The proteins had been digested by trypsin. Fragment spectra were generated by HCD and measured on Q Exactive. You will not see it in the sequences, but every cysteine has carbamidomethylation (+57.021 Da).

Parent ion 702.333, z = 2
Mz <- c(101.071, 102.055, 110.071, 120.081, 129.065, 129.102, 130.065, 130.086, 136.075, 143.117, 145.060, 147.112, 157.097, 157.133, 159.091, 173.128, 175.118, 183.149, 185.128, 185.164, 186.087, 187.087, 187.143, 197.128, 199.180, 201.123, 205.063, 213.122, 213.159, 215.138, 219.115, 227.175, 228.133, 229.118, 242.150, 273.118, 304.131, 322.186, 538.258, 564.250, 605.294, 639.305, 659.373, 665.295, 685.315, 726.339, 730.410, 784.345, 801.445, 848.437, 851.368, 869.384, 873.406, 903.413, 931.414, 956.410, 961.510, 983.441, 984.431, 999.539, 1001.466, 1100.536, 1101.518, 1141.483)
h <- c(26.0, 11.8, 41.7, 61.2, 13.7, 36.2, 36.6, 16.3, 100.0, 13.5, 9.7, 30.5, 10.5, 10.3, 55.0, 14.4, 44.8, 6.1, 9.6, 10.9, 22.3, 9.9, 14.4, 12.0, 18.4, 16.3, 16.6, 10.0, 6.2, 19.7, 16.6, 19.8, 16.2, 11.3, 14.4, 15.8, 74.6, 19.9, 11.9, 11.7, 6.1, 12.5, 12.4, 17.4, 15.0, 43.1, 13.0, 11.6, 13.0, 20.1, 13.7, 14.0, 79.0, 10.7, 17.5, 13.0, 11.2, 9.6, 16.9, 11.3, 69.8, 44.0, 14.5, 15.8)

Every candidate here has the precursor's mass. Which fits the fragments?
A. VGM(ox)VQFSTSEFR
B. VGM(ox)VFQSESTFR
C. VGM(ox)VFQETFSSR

Candidate A. The number of matched b and y ions is 10 for A, 8 for B and 6 for C.

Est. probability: 0.99
Interpreted peaks: 101.071 (Q immonium), 102.055 (E immonium), 120.081 (F immonium), 129.102 (a2), 157.097 (b2), 175.118 (y1), 304.131 (b3), 322.186 (y2), 538.258 (y4), 639.305 (y5), 726.339 (y6), 873.406 (y7), 984.431 (y8-NH3), 1001.466 (y8), 1100.536 (y9)